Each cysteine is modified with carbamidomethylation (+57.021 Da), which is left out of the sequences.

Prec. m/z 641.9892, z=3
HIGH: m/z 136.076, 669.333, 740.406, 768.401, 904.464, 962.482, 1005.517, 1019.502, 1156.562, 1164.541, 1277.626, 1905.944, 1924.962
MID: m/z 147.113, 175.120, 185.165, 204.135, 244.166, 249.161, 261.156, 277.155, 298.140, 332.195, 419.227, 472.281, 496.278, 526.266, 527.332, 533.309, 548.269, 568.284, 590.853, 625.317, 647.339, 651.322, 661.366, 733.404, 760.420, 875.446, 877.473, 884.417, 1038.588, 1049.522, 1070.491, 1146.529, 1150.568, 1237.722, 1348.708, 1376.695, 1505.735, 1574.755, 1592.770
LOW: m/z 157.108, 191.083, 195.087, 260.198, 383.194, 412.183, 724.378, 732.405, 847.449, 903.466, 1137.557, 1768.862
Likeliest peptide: RPGAGETVHGSDLVESAGGK - near certain, 99%
Modifications: none; Elemental formula: C79H130N26O30; Theoretical neutral mass: 1922.9446 Da; Error: +0.6 ppm; Explained intensity: 57%; Cleavages seen: 14 of 19; Source protein: Ribokinase (rbsK, A0ABY3Z6T1); Residues: 26-45; Protein's organism: Streptomyces rimosus
Fragment ions:
m/z 147.113: y1+ +K
m/z 204.135: y2+ +G
m/z 261.156: y3+ +G
m/z 332.195: y4+ +A
m/z 419.227: y5+ +S
m/z 548.269: y6+ +E
m/z 647.339: y7+ +V
m/z 760.420: y8+ +L
m/z 875.446: y9+ +D
m/z 1019.502: y11+ +GS
m/z 1156.562: y12+ +H
m/z 568.284: b6+
m/z 669.333: b7+ +T
m/z 768.401: b8+ +V
m/z 962.482: b10+ +HG
m/z 1049.522: b11+ +S
m/z 1164.541: b12+ +D
m/z 1277.626: b13+ +L
m/z 1376.695: b14+ +V
m/z 1505.735: b15+ +E
m/z 1592.770: b16+ +S
m/z 651.322: b7-H2O+
m/z 1146.529: b12-H2O+
m/z 1574.755: b16-H2O+
m/z 740.406: a8+
m/z 1348.708: a14+
m/z 195.087: int HG
m/z 412.183: int PGAGE

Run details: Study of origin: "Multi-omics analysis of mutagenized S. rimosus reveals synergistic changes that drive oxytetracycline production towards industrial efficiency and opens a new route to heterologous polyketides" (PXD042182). Organism: Streptomyces rimosus subsp. rimosus. The sample: material: cells. Protease used: trypsin. Which instrument? Q Exactive HF. The software merged each recognised isotope cluster into one peak at charge 1.